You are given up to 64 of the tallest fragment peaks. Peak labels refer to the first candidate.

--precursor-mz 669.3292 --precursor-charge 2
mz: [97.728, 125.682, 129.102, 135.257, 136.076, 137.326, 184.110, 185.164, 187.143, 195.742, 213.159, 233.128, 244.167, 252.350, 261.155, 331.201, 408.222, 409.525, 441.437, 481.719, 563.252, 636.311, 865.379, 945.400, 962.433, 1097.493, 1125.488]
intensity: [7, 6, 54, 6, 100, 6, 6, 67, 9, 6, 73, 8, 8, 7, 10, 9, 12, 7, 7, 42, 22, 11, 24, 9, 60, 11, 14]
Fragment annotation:
- y3+, 261.155
- y4+, 408.222
- y6+, 636.311
- y8+, 865.379
- y9+, 962.433
- y9++, 481.719
- y10+, 1125.488
- y10++, 563.252
- b2+, 213.159
- y1-H2O+, 129.102
- y9-NH3+, 945.400
- a2+, 185.164
- Y immonium, 136.076
Assignment: VLYPNDNNFGGK (99%)
Elemental formula: C60H88N16O19
Precursor mass error: +2.0 ppm
Bond coverage: 6 of 11
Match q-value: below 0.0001
Protein: Alpha-1,4 glucan phosphorylase (LOC103512907, A0A1S4EG36)
Residues: 226-237

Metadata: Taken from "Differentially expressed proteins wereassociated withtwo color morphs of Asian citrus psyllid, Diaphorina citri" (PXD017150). The sample under study is from Diaphorina citri. For digestion, trypsin was used. The data come from Q Exactive.